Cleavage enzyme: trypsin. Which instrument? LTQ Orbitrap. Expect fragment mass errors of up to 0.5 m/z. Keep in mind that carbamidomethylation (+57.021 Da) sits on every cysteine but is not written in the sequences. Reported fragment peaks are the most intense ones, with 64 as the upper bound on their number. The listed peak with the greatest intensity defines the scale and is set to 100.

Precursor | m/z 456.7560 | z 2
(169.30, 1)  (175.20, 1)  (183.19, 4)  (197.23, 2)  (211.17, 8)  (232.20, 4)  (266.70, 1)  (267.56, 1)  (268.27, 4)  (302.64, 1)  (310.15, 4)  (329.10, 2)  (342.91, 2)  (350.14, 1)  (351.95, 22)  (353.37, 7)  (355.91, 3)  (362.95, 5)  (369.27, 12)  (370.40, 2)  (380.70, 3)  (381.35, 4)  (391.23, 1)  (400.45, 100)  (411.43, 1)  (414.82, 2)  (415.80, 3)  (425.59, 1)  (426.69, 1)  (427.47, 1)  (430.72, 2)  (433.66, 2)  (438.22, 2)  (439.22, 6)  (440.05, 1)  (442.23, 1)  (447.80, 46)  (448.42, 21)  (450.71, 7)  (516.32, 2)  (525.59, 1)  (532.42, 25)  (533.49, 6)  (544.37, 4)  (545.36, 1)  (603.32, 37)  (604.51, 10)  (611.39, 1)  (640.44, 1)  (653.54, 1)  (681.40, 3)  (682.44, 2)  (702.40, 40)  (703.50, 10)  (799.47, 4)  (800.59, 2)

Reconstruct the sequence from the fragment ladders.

With a charge of 2+, the precursor at m/z 456.7560 amounts to 911.497 Da as a neutral molecule.

In the y series, reading runs from the C-terminus and begins at water plus a proton (19.018):
y2 232.20: +213.18 = possibly G + R, or N + V (order not shown)
y3 369.27: +137.07 = H
y4 532.42: +163.15 = Y
y5 603.32: +70.90 = A
y6 702.40: +99.08 = V
y7 799.47: +97.07 = P
Beyond the last y ion, up to the whole peptide (MH+): 113.03 = L/I

b series, read from the N-terminus, starting from a proton (1.007):
b2 211.17: +210.16 = possibly L/I + P (order not shown)
b3 310.15: +98.98 = V
b4 381.35: +71.20 = A
b5 544.37: +163.02 = Y
b6 681.40: +137.03 = H
Taking water and the last b ion from MH+ leaves 213.09 = possibly G + R, or N + V (order not shown)

So far the sequence reads LPVAYH<213.18>, with masses in place of the unread parts. Leu and Ile weigh the same, so both are written L.

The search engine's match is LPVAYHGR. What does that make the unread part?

213.18 = GR (calculated 213.123)
Its calculated mass is 911.498 Da, and the precursor gives 911.497.

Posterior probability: 0.99
Peak assignments:
m/z 183.19: a2
m/z 211.17: b2
m/z 232.20: y2
m/z 310.15: b3
m/z 351.95: y6^2
m/z 353.37: a4
m/z 369.27: y3
m/z 370.40: y3+i
m/z 381.35: b4
m/z 400.45: y7^2
m/z 447.80: precursor-H2O^2
m/z 516.32: a5
m/z 532.42: y4
m/z 533.49: y4+i
m/z 544.37: b5
m/z 545.36: b5+i
m/z 603.32: y5
m/z 604.51: y5+i
m/z 681.40: b6
m/z 702.40: y6
m/z 703.50: y6+i
m/z 799.47: y7
m/z 800.59: y7+i